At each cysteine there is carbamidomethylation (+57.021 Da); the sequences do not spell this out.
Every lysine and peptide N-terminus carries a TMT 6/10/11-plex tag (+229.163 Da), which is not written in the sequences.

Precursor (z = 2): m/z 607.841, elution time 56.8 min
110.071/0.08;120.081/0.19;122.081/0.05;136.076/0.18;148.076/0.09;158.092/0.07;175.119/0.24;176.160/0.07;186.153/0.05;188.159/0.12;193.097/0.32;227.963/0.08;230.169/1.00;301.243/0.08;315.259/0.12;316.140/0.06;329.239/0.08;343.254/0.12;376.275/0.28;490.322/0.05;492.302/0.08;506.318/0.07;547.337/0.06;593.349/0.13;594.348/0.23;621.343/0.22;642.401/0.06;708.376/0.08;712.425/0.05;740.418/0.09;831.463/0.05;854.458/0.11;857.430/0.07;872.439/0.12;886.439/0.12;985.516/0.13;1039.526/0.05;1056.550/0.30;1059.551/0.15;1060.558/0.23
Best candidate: VYTFNSVR [0.99]
PTMs: only the fixed ones
Elemental formula: C53[13C]4H88N13[15N]O15
Calculated mass: 1213.6658 Da
Bonds covered: 6 of 7
Protein match: Calcium-transporting ATPase (PMCA, Q59DP9)
Residues: 559-566
Organism: Drosophila melanogaster
Measured neutral mass: 1213.667 Da
Fragment annotation:
m/z 120.081: Imm-F
m/z 136.076: Imm-Y
m/z 158.092: y1-NH3
m/z 175.119: y1
m/z 230.169: cleaved tag
m/z 301.243: a1
m/z 329.239: b1
m/z 492.302: b2
m/z 593.349: b3
m/z 712.425: a4
m/z 740.418: b4
m/z 854.458: b5
m/z 886.439: y7

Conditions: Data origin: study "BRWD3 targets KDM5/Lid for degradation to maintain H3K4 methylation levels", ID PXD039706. Material from Drosophila melanogaster was analysed. The sample: material: embryos; time: 18-24 h after egg laying; extract: anti-HA immunoprecipitation; mixed conditions: BRWD3-HA IP and Oregon-R control IP, 3 replicates each. Enzyme used for proteolysis: trypsin. The spectra come from Orbitrap Fusion, and fragmentation was by HCD.